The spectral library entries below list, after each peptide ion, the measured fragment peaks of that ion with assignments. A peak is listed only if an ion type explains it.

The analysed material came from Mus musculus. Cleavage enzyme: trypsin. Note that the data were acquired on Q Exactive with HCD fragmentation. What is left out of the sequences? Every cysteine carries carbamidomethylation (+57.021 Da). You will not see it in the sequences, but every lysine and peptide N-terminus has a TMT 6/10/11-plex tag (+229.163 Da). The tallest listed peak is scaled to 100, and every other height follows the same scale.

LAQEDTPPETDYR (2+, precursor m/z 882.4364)
112.0874	5	Imm-R-NH3
136.0757	18	Imm-Y
158.0925	4	y1-NH3+
175.1192	30	y1+
230.1704	72	cleaved tag
315.2592	22	a1+
321.1559	5	y2-NH3+
338.1823	100	y2+
343.2549	22	b1+
414.2912	13	b2+
540.2316	5	int PPETD
542.3483	11	b3+
671.3917	4	b4+
786.4212	29	b5+
859.4697	3	a6+
869.4529	3	b6-H2O+
870.4606	3	b6-H2O+ isotope
877.4090	6	y7+
887.4659	16	b6+
978.4503	6	y8+
Conf.: almost certain

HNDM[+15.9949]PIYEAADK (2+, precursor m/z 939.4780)
110.0717	5	Imm-H
136.0757	2	Imm-Y
230.1703	98	cleaved tag
293.1128	2	int YE
339.2345	19	a1+
359.2495	2	y1-NH3+
367.2295	25	b1+
376.2757	87	y1+
453.2775	7	a2+
481.2729	13	b2+
491.3023	12	y2+
562.3396	13	y3+
579.2709	2	b3-NH3+
596.2990	100	b3+
633.3773	18	y4+
679.3372	18	b4-CH4SO+
762.4160	8	y5+
889.4715	3	b6-CH4SO+
907.4778	38	y6-H2O+
925.4783	13	y6+
1052.5323	2	b7-CH4SO+
1135.6199	13	y8+
1181.5830	3	b8-CH4SO+
1218.6589	14	y9-CH4SO+
1447.7249	2	y11-CH4SO+
Conf.: almost certain